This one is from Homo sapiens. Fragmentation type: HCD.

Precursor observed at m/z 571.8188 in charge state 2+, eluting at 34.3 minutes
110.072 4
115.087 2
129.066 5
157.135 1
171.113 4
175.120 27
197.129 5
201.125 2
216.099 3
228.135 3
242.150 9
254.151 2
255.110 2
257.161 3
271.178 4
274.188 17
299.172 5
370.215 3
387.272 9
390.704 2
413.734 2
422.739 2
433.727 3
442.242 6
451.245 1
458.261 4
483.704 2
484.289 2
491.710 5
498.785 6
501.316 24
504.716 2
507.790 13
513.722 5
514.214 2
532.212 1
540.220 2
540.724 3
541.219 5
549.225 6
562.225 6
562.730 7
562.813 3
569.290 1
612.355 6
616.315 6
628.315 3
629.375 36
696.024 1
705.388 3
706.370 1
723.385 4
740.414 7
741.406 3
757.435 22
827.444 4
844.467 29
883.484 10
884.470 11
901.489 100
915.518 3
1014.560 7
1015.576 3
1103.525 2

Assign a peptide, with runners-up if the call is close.
1. GALGSQQNLVR (99%)

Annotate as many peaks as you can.
| m/z | ion |
|---|---|
| 901.489 | y8 |
| 629.375 | y5 |
| 844.467 | y7 |
| 175.120 | y1 |
| 501.316 | y4 |
| 757.435 | y6 |
| 274.188 | y2 |
| 507.790 | y9++ |
| 883.484 | y8-H2O |
| 242.150 | b3 |
| 387.272 | y3 |
| 740.414 | y6-NH3 |
| 498.785 | y9-H2O++ |
| 442.242 | y8-H2O++ |
| 612.355 | y5-NH3 |
| 129.066 | b2 |
| 299.172 | b4 |
| 171.113 | internal LG |
| 827.444 | y7-NH3 |
| 271.178 | a4 |
| 216.099 | internal SQ |
| 257.161 | y2-NH3 |
| 228.135 | internal NL |
| 562.813 | precursor-H2O++ |
| 422.739 | y7++ |
| 484.289 | y4-NH3 |
| 413.734 | y7-H2O++ |
| 451.245 | y8++ |

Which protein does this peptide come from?
Protein cordon-bleu (COBL, O75128), residues 43 to 53.

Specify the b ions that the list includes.
b2, b3 and b4.

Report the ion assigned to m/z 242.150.
That peak, m/z 242.150, is b3: the first 3 residues (GAL), charge 1+.

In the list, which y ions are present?
y1, y2, y3, y4, y5, y6, y7, y8 and y9.